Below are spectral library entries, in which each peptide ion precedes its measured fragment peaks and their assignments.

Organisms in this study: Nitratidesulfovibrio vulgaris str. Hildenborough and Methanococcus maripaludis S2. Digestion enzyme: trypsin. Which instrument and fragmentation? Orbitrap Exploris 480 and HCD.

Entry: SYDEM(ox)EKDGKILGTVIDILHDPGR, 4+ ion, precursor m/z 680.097
* 110.072 19 = imm. H
* 120.081 40
* 129.103 51
* 136.076 38 = imm. Y
* 158.093 10 = y1-NH3
* 159.093 12
* 169.134 12
* 173.130 15
* 175.120 24 = y1
* 185.167 11
* 186.126 11
* 187.145 12
* 197.129 9
* 199.182 12
* 201.125 16
* 215.141 13
* 221.129 52
* 223.109 81 = a2
* 227.178 9
* 233.167 14
* 249.126 15
* 251.105 20 = b2
* 274.188 12
* 288.205 10
* 291.146 17 = y5++
* 329.195 100 = y3
* 347.689 10 = y6++
* 359.207 11
* 366.134 13 = b3
* 404.231 16 = y7++
* 444.226 20 = y4
* 447.772 10
* 498.310 13
* 509.794 16
* 518.288 14 = y9++
* 522.269 26
* 568.317 10
* 568.668 12 = y16+++
* 581.282 50 = y5
* 600.250 10 = b10++
* 618.336 11 = y11++
* 637.299 13
* 646.855 42 = y12++
* 656.790 10 = b11++
* 658.839 10
* 664.097 11 = p-CH4SO++++
* 664.350 17 = p-CH4SO++++ M+1
* 671.370 17
* 671.883 55
* 674.340 9
* 675.598 10 = p-H2O++++
* 694.368 26 = y6
* 703.395 43 = y13++
* 708.341 21
* 713.336 10 = b12++
* 752.389 15
* 758.463 14
* 759.945 21 = y14++
* 779.405 10
* 787.867 20
* 788.364 32
* 801.759 12
* 801.930 12
* 802.430 20
* 807.453 11 = y7
* 822.377 34
* 823.092 25 = y22+++
* 823.411 28
* 823.769 14
* 831.418 11
* 842.485 13
* 843.485 18 = y16-H2O++
* 844.915 15
* 863.505 16
* 871.511 10
* 872.402 10
* 876.468 13
* 881.465 10
* 887.920 9
* 888.423 18
* 888.912 12
* 889.471 22
* 893.998 10
* 894.937 23
* 895.433 47
* 921.514 41
* 922.488 38 = y8
* 949.401 10
* 955.971 25 = b17++
* 963.002 12
* 963.517 13
* 964.527 14
* 1005.543 11
* 1014.376 11 = b8
* 1026.455 9
* 1035.569 15 = y9
* 1073.602 12
* 1077.603 9
* 1117.633 28
* 1217.715 10
Match probability: 99%

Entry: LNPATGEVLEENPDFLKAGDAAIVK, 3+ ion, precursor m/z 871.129
* 120.081 6 = imm. F
* 129.103 17 = y1-H2O
* 130.086 4 = y1-NH3
* 136.076 4
* 141.102 19 = internal PA-CO
* 147.113 14 = y1
* 169.097 28 = internal PA
* 183.113 15
* 200.140 7 = a2
* 211.108 14 = b2-NH3
* 212.103 8 = internal NP
* 213.087 4 = internal PD
* 228.135 41 = b2
* 246.182 23 = y2
* 252.134 8 = internal PAT-H2O
* 270.145 23 = internal PAT
* 283.142 5 = internal NPA
* 286.141 4 = internal GEV
* 288.119 8 = internal TGE
* 325.188 6 = b3
* 327.167 4 = internal PATG
* 359.267 7 = y3
* 360.157 4 = internal PDF
* 368.229 5 = a4
* 379.197 7 = b4-NH3
* 387.188 6 = internal TGEV
* 396.226 9 = b4
* 410.206 3
* 428.211 4
* 430.306 3 = y4
* 436.765 5 = y9++
* 438.203 5
* 456.210 23 = internal PATGE
* 471.249 3 = internal EVLE
* 473.241 3 = internal PDFL
* 479.263 3 = b5-H2O
* 480.249 7 = b5-NH3
* 486.223 3 = internal LEEN
* 497.273 5 = b5
* 500.271 4
* 501.342 17 = y5
* 514.266 4
* 519.256 3
* 526.333 3
* 527.274 4
* 537.268 6 = b6-NH3
* 555.279 23 = internal PATGEV
* 566.842 6 = y11++
* 627.351 6
* 629.319 4
* 640.369 3
* 666.313 3 = b7-NH3
* 668.363 12
* 672.882 18 = y13++
* 673.386 26 = y7
* 683.338 4 = b7
* 729.903 13 = y14++
* 744.428 29 = y8
* 782.412 5 = b8
* 785.913 3 = y15-NH3++
* 789.418 32
* 794.424 15 = y15++
* 795.422 100 = y23+++
* 796.396 10
* 849.938 3 = y16-H2O++
* 850.440 5 = y16-NH3++
* 858.947 29 = y16++
* 915.489 55 = y17++
* 926.446 9
* 942.963 3
* 958.464 3
* 965.021 32 = y18++
* 976.561 4
* 985.610 9 = y10
* 986.476 5
* 1013.499 5
* 1022.490 4
* 1029.545 12 = y19++
* 1033.582 6
* 1040.491 11
* 1049.548 3 = y20-NH3++
* 1058.060 41 = y20++
* 1059.035 15
* 1099.576 11 = y21-H2O++
* 1100.053 4
* 1108.585 51 = y21++
* 1110.047 4
* 1132.678 9 = y11
* 1144.100 19 = y22++
* 1183.637 4
* 1184.115 7 = y23-NH3++
* 1192.627 39 = y23++
* 1198.639 4
* 1252.571 6
* 1344.756 25 = y13
* 1458.797 8 = y14
* 1512.735 3
* 1570.801 3 = y15-NH3
* 1587.825 6
* 1716.884 4 = y16
Match probability: 99%

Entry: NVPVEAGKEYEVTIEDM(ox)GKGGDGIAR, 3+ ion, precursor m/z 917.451
* 101.942 1
* 101.979 2
* 127.087 1
* 129.103 1
* 141.019 1
* 141.075 2
* 141.103 2
* 169.098 4
* 169.134 6 = internal VP-CO
* 175.120 4 = y1
* 186.124 51 = a2
* 197.129 6 = internal VP
* 214.119 14 = b2
* 246.157 1 = y2
* 311.171 3 = b3
* 326.172 10 = internal PVE
* 397.209 6 = internal PVEA
* 415.729 1 = y9++
* 416.263 13 = y4
* 457.250 2 = y10-CH4SO++
* 489.246 7 = y10++
* 546.760 3 = y11++
* 579.287 1 = y12-CH4SO++
* 582.324 4 = a6
* 588.313 3 = y6
* 593.300 2 = b6-NH3
* 602.298 2
* 610.319 1 = b6
* 611.281 3 = y12++
* 645.333 12 = y7
* 649.841 1
* 650.335 1
* 667.827 2 = y13++
* 693.359 1
* 711.372 2
* 718.350 4 = y14++
* 767.884 2 = y15++
* 773.432 2 = y8
* 775.035 2
* 775.382 2
* 780.878 1
* 781.045 5
* 814.068 2 = y23+++
* 814.383 2
* 817.723 1
* 825.087 26
* 826.058 4
* 830.448 6 = y9
* 832.417 1 = y16++
* 840.419 5
* 846.225 2
* 846.419 100 = y24+++
* 847.397 17
* 874.435 3
* 879.439 3 = y25+++
* 882.758 4
* 890.441 1
* 896.122 7 = p-CH4SO+++
* 897.136 2
* 902.451 1
* 906.442 1
* 911.776 3 = p-NH3+++
* 913.483 2 = y10-CH4SO
* 913.934 4 = y17++
* 946.464 2 = y18-CH4SO++
* 977.486 5 = y10
* 978.462 7 = y18++
* 1003.474 2
* 1028.524 2 = y11-CH4SO
* 1029.505 1
* 1039.031 3
* 1042.506 3 = y19++
* 1061.495 2
* 1071.020 10 = y20++
* 1074.533 3 = y21-CH4SO++
* 1092.520 4 = y11
* 1102.543 4
* 1106.542 8 = y21++
* 1107.035 13 = y21++ M+1
* 1139.054 2 = y22-CH4SO++
* 1157.550 2
* 1162.058 2 = y22-H2O++
* 1168.045 1 = b22++
* 1171.060 10 = y22++
* 1188.608 2
* 1203.568 3
* 1204.603 1
* 1220.581 4 = y23++
* 1221.096 6
* 1221.566 9 = y12
* 1237.126 11 = y24-CH4SO++
* 1260.109 2 = y24-H2O++
* 1260.607 5 = y24-NH3++
* 1269.129 39 = y24++
* 1316.686 2
* 1334.655 2 = y13
* 1435.698 3 = y14
* 1445.717 1
* 1560.749 2
* 1561.772 2
Match probability: 99%

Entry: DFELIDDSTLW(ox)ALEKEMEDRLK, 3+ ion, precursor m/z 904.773
* 101.071 2
* 102.055 4 = imm. E
* 116.505 3
* 116.560 3
* 120.081 8 = imm. F
* 122.787 3
* 129.103 10 = y1-H2O
* 136.076 4
* 171.113 2
* 173.129 2
* 175.088 3
* 197.129 4 = internal TL-H2O
* 199.181 4
* 215.139 6 = internal TL
* 217.100 2
* 235.108 60 = a2
* 235.139 3
* 243.135 5 = internal EL
* 263.103 42 = b2
* 277.120 2 = internal FE
* 286.139 2
* 326.171 2
* 364.151 2 = a3
* 374.135 3 = b3-H2O
* 390.198 2
* 392.079 2
* 392.146 68 = b3
* 401.130 3
* 416.299 7 = y3
* 459.224 2
* 460.210 2
* 477.232 2
* 505.231 19 = b4
* 514.216 3
* 531.320 3 = y4
* 532.229 2
* 619.314 2
* 660.370 2 = y5
* 681.407 4
* 734.304 2
* 782.403 4 = y12++
* 782.898 6 = y12++ M+1
* 784.370 2
* 791.411 5 = y6
* 792.396 2
* 818.431 3
* 839.442 4
* 877.449 4
* 889.465 4 = y14++
* 889.960 8
* 895.981 3
* 896.469 2
* 897.458 4
* 899.449 2
* 900.423 2
* 901.465 2
* 920.453 7 = y7
* 924.477 3 = y15-NH3++
* 932.977 9 = y15++
* 933.484 16 = y15++ M+1
* 963.411 2
* 968.484 2
* 974.957 2
* 975.457 3
* 981.993 2 = y16-NH3++
* 984.477 3
* 984.951 2
* 990.500 11 = y16++
* 990.998 19 = y16++ M+1
* 1018.521 2
* 1030.510 3
* 1039.018 2 = y17-H2O++
* 1039.513 9
* 1039.991 7
* 1048.021 36 = y17++
* 1048.511 100
* 1050.544 2
* 1077.082 2
* 1086.537 3
* 1095.544 3 = y18-H2O++
* 1096.051 6 = y18-NH3++
* 1102.601 2
* 1104.567 26 = y18++
* 1105.052 74
* 1129.521 2
* 1142.569 2
* 1152.599 4
* 1153.082 3
* 1161.096 9 = y19++
* 1161.596 39
* 1177.592 8 = y9
* 1179.577 2
* 1208.611 2
* 1217.105 5 = y20-NH3++
* 1225.617 6 = y20++
* 1226.108 18
* 1290.670 6 = y10
* 1361.719 7 = y11
* 1563.790 4 = y12
* 1564.796 5 = y12 M+1
Match probability: 99%

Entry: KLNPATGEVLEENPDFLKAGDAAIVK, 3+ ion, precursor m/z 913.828
* 101.540 18
* 101.577 27
* 101.614 13
* 129.103 96 = y1-H2O
* 130.087 20 = y1-NH3
* 147.113 54 = y1
* 198.124 15
* 212.104 12 = internal NP
* 213.087 14 = internal PD
* 228.172 12 = y2-H2O
* 242.188 21 = b2
* 246.182 74 = y2
* 311.209 20
* 338.220 21 = b3-H2O
* 339.204 37 = b3-NH3
* 356.230 61 = b3
* 359.268 13 = y3
* 360.155 24 = internal PDF
* 436.767 11 = y9++
* 455.756 10 = b9++
* 473.237 8
* 488.784 9
* 499.257 10
* 501.342 46 = y5
* 512.298 10 = b10++
* 514.263 18
* 524.321 17 = b5
* 526.337 16
* 555.277 10 = internal PATGEV
* 566.841 26 = y11++
* 576.820 20 = b11++
* 625.365 19 = b6
* 627.352 24
* 641.338 12 = b12++
* 672.882 86 = y13++
* 673.386 100 = y7
* 698.350 13
* 698.864 12
* 729.904 30 = y14++
* 730.392 38
* 744.426 91 = y8
* 765.462 10
* 782.408 10
* 794.424 28 = y15++
* 795.913 10
* 796.922 11
* 797.417 20
* 804.408 14 = b15++
* 804.898 11
* 811.439 28 = b8
* 833.770 11
* 838.456 14
* 858.949 14 = y16++
* 859.462 18
* 872.527 62 = y9
* 907.826 13 = p-H2O+++
* 908.154 34 = p-NH3+++
* 910.501 63 = b9
* 915.478 34 = y17++
* 915.993 26
* 926.456 12
* 965.018 17 = y18++
* 976.561 12
* 985.608 26 = y10
* 986.568 15
* 1023.586 35 = b10
* 1033.601 24
* 1034.046 16 = b19++
* 1034.569 24
* 1058.054 26 = y20++
* 1099.580 14 = y21-H2O++
* 1108.586 22 = y21++
* 1109.068 26
* 1120.075 30 = b21++
* 1132.685 20 = y11
* 1144.093 11 = y22++
* 1144.615 14
* 1146.665 11
* 1152.630 43 = b11
* 1155.596 9 = b22++
* 1182.611 10
* 1191.109 28 = b23++
* 1192.626 94 = y23++
* 1198.650 10
* 1233.645 10
* 1247.670 36
* 1248.143 36
* 1249.647 26 = y24++
* 1281.672 34 = b12
* 1297.192 9 = b25++
* 1297.680 17 = y25-NH3++
* 1306.187 10 = y25++
* 1344.761 53 = y13
* 1378.696 13 = b13-NH3
* 1395.715 53 = b13
* 1458.798 10 = y14
* 1459.792 13 = y14 M+1
* 1607.770 11
* 1754.892 11
* 1867.968 9 = b17
Match probability: 99%

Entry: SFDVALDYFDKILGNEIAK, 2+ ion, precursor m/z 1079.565
* 110.072 4
* 119.956 4
* 120.012 7
* 120.082 13 = imm. F
* 129.103 30 = y1-H2O
* 130.087 8 = y1-NH3
* 136.076 11 = imm. Y
* 147.113 14 = y1
* 157.135 4 = internal AL-CO
* 159.093 4
* 171.114 4 = internal VA
* 175.121 5
* 185.130 4 = internal AL
* 187.109 8 = internal DV-CO
* 200.141 6 = y2-H2O
* 201.125 4 = y2-NH3
* 207.114 21 = a2
* 214.120 4
* 215.103 4 = internal DV
* 218.151 29 = y2
* 229.120 4 = internal LD
* 235.109 17 = b2
* 242.152 4
* 263.105 4 = internal FD
* 286.142 8 = internal DVA
* 300.158 6 = internal ALD
* 301.117 6 = internal GNE
* 331.236 16 = y3
* 350.136 100 = b3
* 355.165 5
* 399.227 6 = internal DVAL
* 414.199 7 = internal LGNE
* 421.221 16
* 431.197 5 = b4-H2O
* 449.205 31 = b4
* 460.282 7 = y4
* 463.226 3
* 474.240 5
* 475.226 5
* 492.246 11 = a5
* 493.257 5
* 502.230 20 = b5-H2O
* 520.242 38 = b5
* 527.281 4
* 534.267 5
* 574.321 8 = y5
* 605.336 4 = a6
* 615.318 7 = b6-H2O
* 631.344 39 = y6
* 633.328 12 = b6
* 634.324 4
* 705.896 6 = y12++
* 730.357 4 = b7-H2O
* 744.429 31 = y7
* 748.354 15 = b7
* 749.372 4
* 763.408 7 = y13++
* 782.385 5
* 819.948 10 = y14++
* 820.445 13 = y14++ M+1
* 855.462 17 = y15++
* 856.477 6
* 857.518 16 = y8
* 883.467 4
* 895.467 6
* 904.998 10 = y16++
* 905.503 19 = y16++ M+1
* 911.410 9 = b8
* 914.454 8 = b16++
* 917.478 4
* 962.517 7 = y17++
* 963.014 16 = y17++ M+1
* 966.502 5
* 969.535 6
* 985.617 22 = y9
* 1036.550 5
* 1058.519 5
* 1062.537 3
* 1070.557 9 = p-H2O++
* 1100.632 18 = y10
* 1101.622 12
* 1195.601 5
* 1247.701 26 = y11
* 1302.626 4
* 1308.673 6
* 1309.678 7
* 1379.731 5
* 1410.776 24 = y12
* 1414.697 14 = b12
* 1416.738 5
* 1508.788 4 = y13-NH3
* 1509.791 4 = b13-H2O
* 1525.793 31 = y13
* 1638.887 13 = y14
* 1639.880 16 = y14 M+1
* 1640.926 4
* 1709.934 12 = y15
* 1710.919 15
* 1711.952 6
* 1828.916 4
Match probability: 99%